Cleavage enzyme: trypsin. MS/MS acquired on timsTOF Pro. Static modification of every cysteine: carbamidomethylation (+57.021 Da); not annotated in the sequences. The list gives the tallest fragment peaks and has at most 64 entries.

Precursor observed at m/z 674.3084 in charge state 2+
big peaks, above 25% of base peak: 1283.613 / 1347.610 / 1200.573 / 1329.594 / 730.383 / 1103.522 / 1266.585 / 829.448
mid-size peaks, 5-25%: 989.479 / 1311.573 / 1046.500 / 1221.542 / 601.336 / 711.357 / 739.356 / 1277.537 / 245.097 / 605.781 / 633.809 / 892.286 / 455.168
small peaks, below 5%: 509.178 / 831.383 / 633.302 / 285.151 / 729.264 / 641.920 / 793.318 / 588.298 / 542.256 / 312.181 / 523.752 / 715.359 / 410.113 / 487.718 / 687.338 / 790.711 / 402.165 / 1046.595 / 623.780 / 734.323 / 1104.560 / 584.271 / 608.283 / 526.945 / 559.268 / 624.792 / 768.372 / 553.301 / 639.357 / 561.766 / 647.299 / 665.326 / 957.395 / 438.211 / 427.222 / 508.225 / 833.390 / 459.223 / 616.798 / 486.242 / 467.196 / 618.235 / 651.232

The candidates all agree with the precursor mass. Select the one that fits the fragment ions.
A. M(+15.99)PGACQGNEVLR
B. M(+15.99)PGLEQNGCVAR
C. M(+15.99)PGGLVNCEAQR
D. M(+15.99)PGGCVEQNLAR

M(+15.99)PGGCVEQNLAR, choice D.

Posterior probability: 99%
Fragment assignments: b2 245.097; b5-CH4SO 455.168; y8-H2O^2 486.242; y9^2 523.752; y5 601.336; b6 618.235; b7-H2O 729.264; y6 730.383; y7 829.448; y8 989.479; y9 1046.500; y10 1103.522; y11 1200.573; precursor 1347.610